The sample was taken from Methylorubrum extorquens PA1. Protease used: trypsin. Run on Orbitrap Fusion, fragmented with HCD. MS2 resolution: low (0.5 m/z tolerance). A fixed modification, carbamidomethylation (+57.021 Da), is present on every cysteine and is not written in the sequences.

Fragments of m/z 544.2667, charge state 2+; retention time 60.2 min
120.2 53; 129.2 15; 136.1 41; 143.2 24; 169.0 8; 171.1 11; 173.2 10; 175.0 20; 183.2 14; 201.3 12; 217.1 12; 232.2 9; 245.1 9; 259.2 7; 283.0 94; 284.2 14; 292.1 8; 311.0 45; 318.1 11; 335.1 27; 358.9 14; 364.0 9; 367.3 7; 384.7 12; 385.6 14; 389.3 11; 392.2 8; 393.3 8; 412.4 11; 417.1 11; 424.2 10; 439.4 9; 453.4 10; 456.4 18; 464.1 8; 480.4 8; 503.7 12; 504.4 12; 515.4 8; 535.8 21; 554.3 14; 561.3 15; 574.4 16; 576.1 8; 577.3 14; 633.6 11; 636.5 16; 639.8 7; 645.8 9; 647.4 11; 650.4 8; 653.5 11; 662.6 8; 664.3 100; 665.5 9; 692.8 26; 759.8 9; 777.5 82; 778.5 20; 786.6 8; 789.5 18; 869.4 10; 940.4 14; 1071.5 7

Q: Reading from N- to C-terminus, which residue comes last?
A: Arginine (R).

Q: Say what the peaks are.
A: 136.1 -> imm. Y, 175.0 -> y1, 283.0 -> a2, 311.0 -> b2, 318.1 -> y2-NH3, 335.1 -> y2, 389.3 -> y6++, 424.2 -> b3, 464.1 -> y3, 577.3 -> y4, 647.4 -> y5-NH3, 664.3 -> y5, 665.5 -> y5 isotope, 777.5 -> y6, 778.5 -> y6 isotope, 940.4 -> y7

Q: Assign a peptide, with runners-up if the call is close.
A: FYISLECR
Match probability: 0.99

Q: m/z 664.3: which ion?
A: m/z 664.3 corresponds to y5, i.e. the last 5 residues (SLECR), charge 1+.

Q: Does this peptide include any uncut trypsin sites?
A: Missed cleavages: none.